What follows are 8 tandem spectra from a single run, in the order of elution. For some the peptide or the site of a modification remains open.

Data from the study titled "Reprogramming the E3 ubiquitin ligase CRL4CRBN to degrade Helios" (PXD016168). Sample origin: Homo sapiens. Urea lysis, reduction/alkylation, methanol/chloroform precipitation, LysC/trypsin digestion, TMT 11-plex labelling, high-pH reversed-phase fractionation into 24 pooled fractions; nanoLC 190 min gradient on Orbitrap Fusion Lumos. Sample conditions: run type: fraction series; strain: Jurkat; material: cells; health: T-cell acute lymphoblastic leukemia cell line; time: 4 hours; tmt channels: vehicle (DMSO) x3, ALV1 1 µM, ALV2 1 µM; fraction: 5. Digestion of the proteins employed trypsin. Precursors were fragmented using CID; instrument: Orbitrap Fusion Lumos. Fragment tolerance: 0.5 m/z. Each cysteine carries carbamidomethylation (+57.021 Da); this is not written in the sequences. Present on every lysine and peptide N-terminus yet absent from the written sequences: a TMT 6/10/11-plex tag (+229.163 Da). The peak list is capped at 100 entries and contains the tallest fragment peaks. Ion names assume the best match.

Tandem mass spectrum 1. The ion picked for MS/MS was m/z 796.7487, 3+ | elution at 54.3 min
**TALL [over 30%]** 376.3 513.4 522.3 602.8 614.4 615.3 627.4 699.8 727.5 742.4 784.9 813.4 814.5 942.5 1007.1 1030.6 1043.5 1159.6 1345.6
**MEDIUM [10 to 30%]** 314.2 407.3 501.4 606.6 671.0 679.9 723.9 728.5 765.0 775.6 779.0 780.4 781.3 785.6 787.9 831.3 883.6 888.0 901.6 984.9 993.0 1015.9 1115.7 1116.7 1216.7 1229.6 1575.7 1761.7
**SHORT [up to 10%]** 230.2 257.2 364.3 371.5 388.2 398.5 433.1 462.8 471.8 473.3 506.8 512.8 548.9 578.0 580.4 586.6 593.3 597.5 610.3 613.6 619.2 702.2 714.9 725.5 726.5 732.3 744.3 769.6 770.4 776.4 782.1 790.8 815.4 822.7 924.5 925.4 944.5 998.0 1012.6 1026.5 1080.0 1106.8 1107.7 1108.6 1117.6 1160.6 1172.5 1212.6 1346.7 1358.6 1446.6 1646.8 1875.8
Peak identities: 376.3 y1 +K, 513.4 y2 +H, 257.2 y2²⁺, 627.4 y3 +N, 314.2 y3²⁺, 742.4 y4 +N[Deamidated], 813.4 y5 +A, 407.3 y5²⁺, 942.5 y6 +E, 471.8 y6²⁺, 1043.5 y7 +T, 522.3 y7²⁺, 1172.5 y8 +E, 1229.6 y9 +G, 1358.6 y10 +E, 679.9 y10²⁺, 744.3 y11²⁺ +E, 787.9 y12²⁺ +S, 831.3 y13²⁺ +S, 888.0 y14²⁺ +I, 944.5 y15²⁺ +L, 388.2 b2 +GT, 501.4 b3 +I, 614.4 b4 +L, 727.5 b5 +I, 901.6 b7 +SS, 1030.6 b8 +E, 1159.6 b9 +E, 580.4 b9²⁺, 1216.7 b10 +G, 1345.6 b11 +E, 1446.6 b12 +T, 723.9 b12²⁺, 1575.7 b13 +E, 1646.8 b14 +A, 1761.7 b15 +N[Deamidated], 1875.8 b16 +N, 1007.1 b17²⁺ +H, 610.3 y3-NH3, 725.5 y4-NH3, 924.5 y6-H2O, 925.4 y6-NH3, 1026.5 y7-NH3, 1212.6 y9-NH3, 671.0 y10-H2O²⁺, 779.0 y12-H2O²⁺, 883.6 b7-H2O, 1012.6 b8-H2O, 714.9 b12-H2O²⁺, 998.0 b17-H2O²⁺, 473.3 a3, 790.8 precursor-H2O³⁺, 728.5 b5 isotope, 1160.6 b9 isotope, 1346.7 b11 isotope
Best candidate: GTILISSEEGETEAN[Deamidated]NHK
Assignment confidence: 98%
Monoisotopic mass: 2387.2222 Da; Precursor error: +0.9 ppm; Share of listed intensity explained: 62%

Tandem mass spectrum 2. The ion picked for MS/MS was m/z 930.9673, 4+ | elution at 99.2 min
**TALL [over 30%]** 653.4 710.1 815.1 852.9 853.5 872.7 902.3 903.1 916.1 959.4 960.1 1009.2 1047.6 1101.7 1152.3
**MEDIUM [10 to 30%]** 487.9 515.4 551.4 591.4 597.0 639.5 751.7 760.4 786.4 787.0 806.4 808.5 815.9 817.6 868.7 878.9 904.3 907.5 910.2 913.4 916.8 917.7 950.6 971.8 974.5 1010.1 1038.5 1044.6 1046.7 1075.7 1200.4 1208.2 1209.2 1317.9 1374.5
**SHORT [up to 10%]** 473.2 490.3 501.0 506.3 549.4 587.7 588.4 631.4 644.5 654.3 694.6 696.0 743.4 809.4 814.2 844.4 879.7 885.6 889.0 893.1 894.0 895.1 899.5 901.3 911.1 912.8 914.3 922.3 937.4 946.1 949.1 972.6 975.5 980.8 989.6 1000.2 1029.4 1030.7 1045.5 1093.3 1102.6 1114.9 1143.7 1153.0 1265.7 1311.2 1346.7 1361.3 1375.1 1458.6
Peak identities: 501.0 y6²⁺, 551.4 y7²⁺ +T, 694.6 y10²⁺ +GND, 815.1 y13²⁺ +GPS, 872.7 y14²⁺ +N[Deamidated], 916.1 y15²⁺ +S, 959.4 y16²⁺ +S, 1009.2 y17²⁺ +V, 1044.6 y18²⁺ +A, 1152.3 y20²⁺ +TN, 1346.7 y23²⁺ +YLL, 631.4 b3 +QIC, 1029.4 b6 +CHT, 597.0 b7²⁺ +Y, 653.4 b8²⁺ +L, 710.1 b9²⁺ +L, 760.4 b10²⁺ +T, 817.6 b11²⁺ +N, 852.9 b12²⁺ +A, 902.3 b13²⁺ +V, 946.1 b14²⁺ +S, 989.6 b15²⁺ +S, 1075.7 b17²⁺ +N[Deamidated]G, 1361.3 b23²⁺, 885.6 y5-H2O, 515.4 b6²⁺ or y2-NH3, 1101.7 y7 or y19²⁺
Best candidate: QICCHTYLLTNAVSSN[Deamidated]GPSGNDTPEELRK
Assignment confidence: 95%
Monoisotopic mass: 3719.8289 Da; Precursor error: +3.0 ppm; Share of listed intensity explained: 44%

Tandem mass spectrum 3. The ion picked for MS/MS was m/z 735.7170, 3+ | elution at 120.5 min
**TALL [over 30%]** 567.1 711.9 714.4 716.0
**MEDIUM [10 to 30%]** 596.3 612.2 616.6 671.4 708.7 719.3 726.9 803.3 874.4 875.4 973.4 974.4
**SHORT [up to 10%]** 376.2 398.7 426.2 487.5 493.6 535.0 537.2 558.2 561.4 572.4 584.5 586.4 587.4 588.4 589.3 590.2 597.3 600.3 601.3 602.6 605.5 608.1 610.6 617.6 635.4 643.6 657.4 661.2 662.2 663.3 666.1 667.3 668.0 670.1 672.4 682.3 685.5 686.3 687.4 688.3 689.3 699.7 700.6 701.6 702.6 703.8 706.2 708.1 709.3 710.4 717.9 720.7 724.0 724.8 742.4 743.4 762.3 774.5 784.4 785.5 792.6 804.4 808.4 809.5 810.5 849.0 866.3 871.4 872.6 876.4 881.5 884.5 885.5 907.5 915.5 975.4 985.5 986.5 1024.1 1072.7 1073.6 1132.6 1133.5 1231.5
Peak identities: 426.2 y3 +NHR, 589.3 y4 +Y, 688.3 y5 +V, 803.3 y6 +D, 874.4 y7 +A, 973.4 y8 +V, 600.3 b4, 671.4 b5 +A, 742.4 b6 +A, 871.4 b7 +E, 985.5 b8 +N, 1132.6 b9 +M[Oxidation], 567.1 b9²⁺, 616.6 b10²⁺ +V, 714.4 a6, 672.4 b5 isotope, 743.4 b6 isotope
Best candidate: LSGIAAENM[Oxidation]VVADVYNHR at M+1
Assignment confidence: 90%
Monoisotopic mass: 2203.1258 Da; Share of listed intensity explained: 37%

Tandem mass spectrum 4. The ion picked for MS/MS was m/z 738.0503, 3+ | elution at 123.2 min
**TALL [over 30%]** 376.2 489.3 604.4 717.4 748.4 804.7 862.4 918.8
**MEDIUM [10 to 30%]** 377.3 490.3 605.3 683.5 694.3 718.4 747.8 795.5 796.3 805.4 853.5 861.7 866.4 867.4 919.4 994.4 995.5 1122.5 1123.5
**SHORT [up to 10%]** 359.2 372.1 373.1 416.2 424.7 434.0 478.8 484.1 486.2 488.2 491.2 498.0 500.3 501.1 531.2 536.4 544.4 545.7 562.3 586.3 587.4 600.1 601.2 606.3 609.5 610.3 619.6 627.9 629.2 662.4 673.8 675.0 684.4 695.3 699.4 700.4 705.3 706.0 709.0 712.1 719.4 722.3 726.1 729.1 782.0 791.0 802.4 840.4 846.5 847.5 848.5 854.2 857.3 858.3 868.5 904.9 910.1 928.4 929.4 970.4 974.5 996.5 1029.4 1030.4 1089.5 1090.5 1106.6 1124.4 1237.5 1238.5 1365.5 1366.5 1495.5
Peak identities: 376.2 y1 +K, 489.3 y2 +I, 604.4 y3 +D, 717.4 y4 +L, 846.5 y5 +E, 974.5 y6 +Q, 1089.5 y7 +D, 709.0 y10²⁺ +AQQ, 416.2 b1 +W, 531.2 b2 +D, 694.3 b3 +Y, 866.4 b5 +TA, 994.4 b6 +Q, 1122.5 b7 +Q, 1237.5 b8 +D, 1365.5 b9 +Q, 683.5 b9²⁺, 747.8 b10²⁺ +E, 804.7 b11²⁺ +L, 861.7 b12²⁺ +D, 918.8 b13²⁺ +I, 795.5 b4 or b11-H2O²⁺, 377.3 y1 isotope, 490.3 y2 isotope, 605.3 y3 isotope, 695.3 b3 isotope, 718.4 y4 isotope
Best candidate: WDYTAQQDQELDIK at M+1
Assignment confidence: 45%
Competing matches: WDYTAQ[Deamidated]QDQELDIK 35%; WDYTAQQ[Deamidated]DQELDIK 15%
Deamidation and a 13C precursor both add about 1 Da.

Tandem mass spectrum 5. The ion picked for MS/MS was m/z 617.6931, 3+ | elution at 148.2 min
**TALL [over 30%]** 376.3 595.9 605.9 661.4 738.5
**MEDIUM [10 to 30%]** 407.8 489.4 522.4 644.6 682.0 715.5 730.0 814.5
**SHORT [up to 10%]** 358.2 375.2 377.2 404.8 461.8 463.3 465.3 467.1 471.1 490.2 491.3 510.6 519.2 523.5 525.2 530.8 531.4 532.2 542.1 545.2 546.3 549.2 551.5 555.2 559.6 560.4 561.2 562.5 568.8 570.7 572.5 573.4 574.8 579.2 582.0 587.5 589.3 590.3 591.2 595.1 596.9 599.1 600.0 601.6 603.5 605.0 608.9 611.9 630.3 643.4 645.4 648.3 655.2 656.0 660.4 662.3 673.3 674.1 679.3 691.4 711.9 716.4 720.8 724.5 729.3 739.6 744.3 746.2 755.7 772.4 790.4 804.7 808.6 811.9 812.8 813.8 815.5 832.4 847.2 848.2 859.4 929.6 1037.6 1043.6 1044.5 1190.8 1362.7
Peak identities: 376.3 y1 +K, 489.4 y2 +I, 546.3 y3 +G, 661.4 y4 +N[Deamidated], 808.6 y5 +F, 1037.6 y7 +DN, 568.8 y8²⁺ +V, 531.4 b3 +STI, 715.5 b5 +LA, 814.5 b6 +V, 407.8 b6²⁺, 929.6 b7 +D, 1043.6 b8 +N, 522.4 b8²⁺, 595.9 b9²⁺ +F, 1362.7 b11 +N[Deamidated]G, 682.0 b11²⁺, 738.5 b12²⁺ +I, 643.4 y4-H2O, 644.6 b4 or b10-H2O²⁺, 377.2 y1 isotope, 490.2 y2 isotope, 662.3 y4 isotope, 716.4 b5 isotope, 815.5 b6 isotope, 1044.5 b8 isotope
Best candidate: STILAVDNFN[Deamidated]GIK
Assignment confidence: 99%
Monoisotopic mass: 1850.0555 Da; Precursor error: +1.1 ppm; Share of listed intensity explained: 63%

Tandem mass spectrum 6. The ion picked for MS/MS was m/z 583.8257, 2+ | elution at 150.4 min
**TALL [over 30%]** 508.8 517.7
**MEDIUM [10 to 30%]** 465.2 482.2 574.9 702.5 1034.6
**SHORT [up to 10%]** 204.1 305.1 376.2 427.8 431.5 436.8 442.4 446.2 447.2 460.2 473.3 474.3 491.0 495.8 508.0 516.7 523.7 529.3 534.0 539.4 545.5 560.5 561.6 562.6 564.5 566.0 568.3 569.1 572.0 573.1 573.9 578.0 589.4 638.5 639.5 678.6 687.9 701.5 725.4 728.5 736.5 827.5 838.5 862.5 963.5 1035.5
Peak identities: 305.1 y3 +TAN, 465.2 y4 +C, 442.4 b2 +VL, 702.5 b4 +FI, 862.5 b5 +C, 963.5 b6 +T, 1034.6 b7 +A, 574.9 precursor-H2O²⁺, 1035.5 b7 isotope
Best candidate: VLFICTAN
Assignment confidence: 99%
Monoisotopic mass: 1165.6368 Da; Precursor error: +0.0 ppm; Share of listed intensity explained: 26%; Termini: one end was not made by the enzyme

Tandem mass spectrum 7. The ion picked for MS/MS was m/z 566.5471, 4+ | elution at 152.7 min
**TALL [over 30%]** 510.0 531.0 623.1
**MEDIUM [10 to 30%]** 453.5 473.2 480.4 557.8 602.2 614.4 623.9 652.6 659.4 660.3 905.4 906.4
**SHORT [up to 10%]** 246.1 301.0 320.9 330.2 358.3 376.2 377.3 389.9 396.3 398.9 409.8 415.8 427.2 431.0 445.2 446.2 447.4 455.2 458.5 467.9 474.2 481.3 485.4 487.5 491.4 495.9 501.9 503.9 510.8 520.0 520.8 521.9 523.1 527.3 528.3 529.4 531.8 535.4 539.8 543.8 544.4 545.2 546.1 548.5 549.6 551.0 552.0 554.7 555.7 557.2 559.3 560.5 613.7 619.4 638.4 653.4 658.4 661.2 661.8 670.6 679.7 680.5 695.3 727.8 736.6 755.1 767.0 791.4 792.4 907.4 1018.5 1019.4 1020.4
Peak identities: 376.2 y1 +K, 659.4 y4 +PAD, 480.4 y6²⁺ +YH, 531.0 y7²⁺ +T, 623.1 y9²⁺ +LA, 736.6 y11²⁺ +NI, 791.4 b4, 905.4 b5 +N, 1018.5 b6 +I, 510.0 b6²⁺, 602.2 b8²⁺ +LA, 652.6 b9²⁺ +T, 473.2 y2-H2O, 544.4 y3-H2O, 453.5 y10³⁺ or b5²⁺, 377.3 y1 isotope, 545.2 y3-H2O isotope
Best candidate: WDEMNILATYHPADK at M+1
Assignment confidence: 99%
Monoisotopic mass: 2261.1556 Da; Share of listed intensity explained: 55%

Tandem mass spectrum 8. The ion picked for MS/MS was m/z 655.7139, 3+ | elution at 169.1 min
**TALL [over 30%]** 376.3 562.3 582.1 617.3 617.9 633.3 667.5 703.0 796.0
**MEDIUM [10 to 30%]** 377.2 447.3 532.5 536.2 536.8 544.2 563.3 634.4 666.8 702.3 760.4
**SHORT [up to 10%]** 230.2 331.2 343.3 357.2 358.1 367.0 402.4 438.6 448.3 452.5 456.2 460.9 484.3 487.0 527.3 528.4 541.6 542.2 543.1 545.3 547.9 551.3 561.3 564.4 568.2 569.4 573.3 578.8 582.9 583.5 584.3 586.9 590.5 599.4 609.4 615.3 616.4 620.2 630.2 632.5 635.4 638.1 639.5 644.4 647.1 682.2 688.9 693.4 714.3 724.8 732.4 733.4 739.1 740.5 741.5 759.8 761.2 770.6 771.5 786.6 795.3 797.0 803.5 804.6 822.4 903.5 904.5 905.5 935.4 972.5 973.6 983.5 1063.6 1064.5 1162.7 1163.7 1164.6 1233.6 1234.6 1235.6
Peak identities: 376.3 y1 +K, 447.3 y2 +A, 562.3 y3 +D, 633.3 y4 +A, 732.4 y5 +V, 803.5 y6 +A, 740.5 b5, 903.5 b6 +Y, 1063.6 b7 +C, 532.5 b7²⁺, 1162.7 b8 +V, 582.1 b8²⁺, 1233.6 b9 +A, 617.3 b9²⁺, 666.8 b10²⁺ +V, 702.3 b11²⁺ +A, 795.3 b13²⁺ +DA, 544.2 y3-H2O, 615.3 y4-H2O, 551.3 b3-H2O, 377.2 y1 isotope, 448.3 y2 isotope, 545.3 y3-H2O isotope, 563.3 y3 isotope, 634.4 y4 isotope
Best candidate: ILLGNYCVAVADAK
Assignment confidence: 99%
Monoisotopic mass: 1964.1171 Da; Precursor error: +1.4 ppm; Share of listed intensity explained: 43%; Termini: one end was not made by the enzyme